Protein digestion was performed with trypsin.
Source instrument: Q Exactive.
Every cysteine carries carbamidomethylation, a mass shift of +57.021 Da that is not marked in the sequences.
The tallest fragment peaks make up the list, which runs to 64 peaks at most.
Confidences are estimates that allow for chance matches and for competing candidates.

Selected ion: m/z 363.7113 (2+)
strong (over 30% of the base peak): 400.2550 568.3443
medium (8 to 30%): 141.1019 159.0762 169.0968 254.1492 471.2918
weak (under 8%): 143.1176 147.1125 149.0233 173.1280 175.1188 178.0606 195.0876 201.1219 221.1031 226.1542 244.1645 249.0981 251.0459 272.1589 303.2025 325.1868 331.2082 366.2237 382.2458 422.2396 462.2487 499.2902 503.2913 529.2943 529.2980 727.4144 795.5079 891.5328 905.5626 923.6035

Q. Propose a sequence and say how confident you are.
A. APSAPVGK
Reliability: fairly confident
Also possible: nothing close

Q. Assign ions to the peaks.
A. 141.10 -> a2 | 147.11 -> y1 | 159.08 -> int(SA) | 169.10 -> b2 | 254.15 -> int(PVG) | 303.20 -> y3 | 325.19 -> int(APVG) | 382.25 -> y4-H2O | 400.26 -> y4 | 471.29 -> y5

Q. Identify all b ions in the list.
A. b2.

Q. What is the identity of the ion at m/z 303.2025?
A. The peak at m/z 303.2025 is the ion y3, which here means the last 3 residues (VGK), charge 1+.

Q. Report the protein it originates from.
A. Prostacyclin receptor (PTGIR, P43119), residues 335 to 342.